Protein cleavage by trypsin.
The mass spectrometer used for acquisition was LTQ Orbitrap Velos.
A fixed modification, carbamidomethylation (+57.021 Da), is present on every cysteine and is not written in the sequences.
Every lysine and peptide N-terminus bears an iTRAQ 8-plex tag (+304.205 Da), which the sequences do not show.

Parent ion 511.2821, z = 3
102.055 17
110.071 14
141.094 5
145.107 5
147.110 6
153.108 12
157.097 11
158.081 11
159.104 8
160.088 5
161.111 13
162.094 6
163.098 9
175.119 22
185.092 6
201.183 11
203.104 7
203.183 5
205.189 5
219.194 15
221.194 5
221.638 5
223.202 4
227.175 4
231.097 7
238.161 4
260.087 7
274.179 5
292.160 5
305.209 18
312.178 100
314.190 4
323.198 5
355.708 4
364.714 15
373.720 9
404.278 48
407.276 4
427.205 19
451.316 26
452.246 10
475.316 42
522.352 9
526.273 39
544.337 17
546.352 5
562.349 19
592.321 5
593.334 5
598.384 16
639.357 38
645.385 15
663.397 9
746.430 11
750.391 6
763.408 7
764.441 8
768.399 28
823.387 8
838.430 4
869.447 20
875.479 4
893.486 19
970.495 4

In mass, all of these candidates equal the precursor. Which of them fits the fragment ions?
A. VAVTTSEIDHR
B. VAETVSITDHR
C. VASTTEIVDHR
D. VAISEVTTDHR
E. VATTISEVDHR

C; VASTTEIVDHR. Looking at matched b and y ions, we get 5 for A, 5 for B, 14 for C, 5 for D and 6 for E.

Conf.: 99%
Matched peaks:
175.119 → y1
312.178 → y2
427.205 → y3
526.273 → y4
639.357 → y5
768.399 → y6
869.447 → y7
970.495 → y8
404.278 → b1
475.316 → b2
562.349 → b3
663.397 → b4
764.441 → b5
893.486 → b6
750.391 → y6-H2O
544.337 → b3-H2O
645.385 → b4-H2O
746.430 → b5-H2O
875.479 → b6-H2O
185.092 → TT-H2O internal
203.104 → TT internal
231.097 → TE internal
102.055 → E immonium
110.071 → H immonium